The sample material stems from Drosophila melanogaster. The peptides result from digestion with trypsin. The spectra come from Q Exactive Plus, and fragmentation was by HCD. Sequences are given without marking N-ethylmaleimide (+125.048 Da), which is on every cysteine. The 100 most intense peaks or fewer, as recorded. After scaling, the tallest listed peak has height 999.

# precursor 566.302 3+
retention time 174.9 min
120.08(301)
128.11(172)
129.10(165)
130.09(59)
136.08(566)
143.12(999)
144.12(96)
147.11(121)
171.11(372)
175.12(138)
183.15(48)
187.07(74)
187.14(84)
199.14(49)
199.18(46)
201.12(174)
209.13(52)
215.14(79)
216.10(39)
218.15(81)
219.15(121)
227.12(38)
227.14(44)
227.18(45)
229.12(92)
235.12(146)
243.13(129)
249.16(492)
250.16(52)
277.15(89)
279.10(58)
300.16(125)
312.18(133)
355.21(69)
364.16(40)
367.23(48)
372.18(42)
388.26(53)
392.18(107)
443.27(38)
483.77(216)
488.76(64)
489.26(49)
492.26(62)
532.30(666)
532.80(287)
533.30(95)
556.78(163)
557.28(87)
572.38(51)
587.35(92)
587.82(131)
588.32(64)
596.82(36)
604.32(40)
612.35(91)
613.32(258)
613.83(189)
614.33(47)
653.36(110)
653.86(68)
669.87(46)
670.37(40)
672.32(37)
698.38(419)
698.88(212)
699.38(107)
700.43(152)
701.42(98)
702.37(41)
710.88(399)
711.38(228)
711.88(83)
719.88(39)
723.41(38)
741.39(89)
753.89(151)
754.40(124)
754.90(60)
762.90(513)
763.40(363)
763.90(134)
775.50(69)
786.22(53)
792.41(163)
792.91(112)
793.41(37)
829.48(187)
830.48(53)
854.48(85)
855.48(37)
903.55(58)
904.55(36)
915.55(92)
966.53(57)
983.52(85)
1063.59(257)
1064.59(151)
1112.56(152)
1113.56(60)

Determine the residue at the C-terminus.
The residue is arginine (R).

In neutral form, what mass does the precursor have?
The calculation (m/z − 1.00728) × 3 returns 1695.884 Da.

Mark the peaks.
175.12 (y1), 587.35 (y5), 700.43 (y6), 829.48 (y7), 966.53 (y8), 483.77 (y8++), 1063.59 (y9), 532.30 (y9++), 596.82 (y10++), 653.36 (y11++), 710.88 (y12++), 792.41 (y13++), 277.15 (b2), 392.18 (b3), 587.82 (y10-H2O++), 702.37 (y12-NH3++), 249.16 (a2), 300.16 (int. ELG), 364.16 (int. EPH), 136.08 (Y immonium), 250.16 (a2 13C), 532.80 (y9++ 13C), 533.30 (y9++ 13C2), 588.32 (y10-H2O++ 13C), 653.86 (y11++ 13C), 711.38 (y12++ 13C), 711.88 (y12++ 13C2), 792.91 (y13++ 13C), 793.41 (y13++ 13C2), 830.48 (y7 13C), 1064.59 (y9 13C)

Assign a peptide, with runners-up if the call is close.
LYDLEPHELGELIR [firm, 99%]

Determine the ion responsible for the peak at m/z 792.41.
m/z 792.41 represents y13++, namely the last 13 residues (YDLEPHELGELIR), charge 2+.